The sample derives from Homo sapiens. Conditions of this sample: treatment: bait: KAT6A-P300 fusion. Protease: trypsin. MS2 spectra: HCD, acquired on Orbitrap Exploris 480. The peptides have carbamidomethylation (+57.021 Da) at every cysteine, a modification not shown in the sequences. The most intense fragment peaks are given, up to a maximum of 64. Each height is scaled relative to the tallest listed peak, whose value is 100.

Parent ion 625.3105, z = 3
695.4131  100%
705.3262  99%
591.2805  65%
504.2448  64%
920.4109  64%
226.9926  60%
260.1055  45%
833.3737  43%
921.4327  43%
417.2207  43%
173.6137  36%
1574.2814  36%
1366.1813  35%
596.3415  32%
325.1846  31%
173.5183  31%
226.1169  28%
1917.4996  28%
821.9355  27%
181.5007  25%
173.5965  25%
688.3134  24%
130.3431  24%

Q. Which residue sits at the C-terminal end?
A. R (arginine).

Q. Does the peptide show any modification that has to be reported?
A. No.

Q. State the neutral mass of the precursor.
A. In daltons, 1872.910, from (m/z − 1.00728) × 3.

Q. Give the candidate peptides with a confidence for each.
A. TPQVIGVMQSQNSSAGNR
Estimated probability: 0.99

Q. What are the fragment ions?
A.
173.5965: y3++
226.1169: int(PQ)
260.1055: int(MQ)
325.1846: int(PQV)
417.2207: y4
504.2448: y5
591.2805: y6
596.3415: b6
688.3134: y7-NH3
695.4131: b7
705.3262: y7
833.3737: y8
920.4109: y9

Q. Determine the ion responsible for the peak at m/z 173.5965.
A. At m/z 173.5965 the ion is y3++, which denotes the last 3 residues (GNR), charge 2+.

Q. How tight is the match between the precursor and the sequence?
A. Expected m/z 625.3110; deviation -0.8 ppm.

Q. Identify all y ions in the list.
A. y3, y4, y5, y6, y7, y8 and y9.